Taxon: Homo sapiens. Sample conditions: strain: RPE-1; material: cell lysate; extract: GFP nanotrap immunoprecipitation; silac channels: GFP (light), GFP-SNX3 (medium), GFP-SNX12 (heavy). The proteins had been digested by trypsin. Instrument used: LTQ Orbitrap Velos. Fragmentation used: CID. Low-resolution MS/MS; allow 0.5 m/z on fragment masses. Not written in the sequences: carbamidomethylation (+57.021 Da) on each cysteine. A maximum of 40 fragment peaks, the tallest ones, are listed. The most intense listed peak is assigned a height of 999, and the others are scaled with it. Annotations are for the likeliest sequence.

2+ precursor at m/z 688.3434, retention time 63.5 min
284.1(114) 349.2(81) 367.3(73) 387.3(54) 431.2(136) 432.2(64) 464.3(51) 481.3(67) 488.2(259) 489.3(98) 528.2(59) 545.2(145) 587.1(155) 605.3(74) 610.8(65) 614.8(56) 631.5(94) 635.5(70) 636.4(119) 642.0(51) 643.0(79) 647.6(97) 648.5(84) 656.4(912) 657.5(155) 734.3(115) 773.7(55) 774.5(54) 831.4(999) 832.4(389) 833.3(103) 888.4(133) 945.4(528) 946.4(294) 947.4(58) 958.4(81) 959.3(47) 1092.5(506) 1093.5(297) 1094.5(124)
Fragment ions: 387.3 = y3 +SDR(+10) | 488.2 = y4 +T | 587.1 = y5 +V | 734.3 = y6 +F | 831.4 = y7 +P | 945.4 = y8 +N | 1092.5 = y9 +F | 614.8 = y10 2+ +K(+8) | 284.1 = b2 +M(ox)K(+8) | 431.2 = b3 +F | 545.2 = b4 +N | 888.4 = b7 +PFV | 464.3 = y8-H2O 2+ | 528.2 = b4-NH3 | 489.3 = y4 isotope | 832.4 = y7 isotope | 946.4 = y8 isotope | 1093.5 = y9 isotope
Suggested sequence: M(ox)K(+8)FNPFVTSDR(+10) - near certain, 99%
PTMs: oxidation on M1, a heavy SILAC label on K2 and a heavy SILAC label on R11 | Molecular formula: C48[13C]12H92N10[15N]6O18S | Share of listed intensity explained: 63% | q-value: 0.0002 | Neutral mass: 1374.672 Da | Stretches of unproven order: S9-R11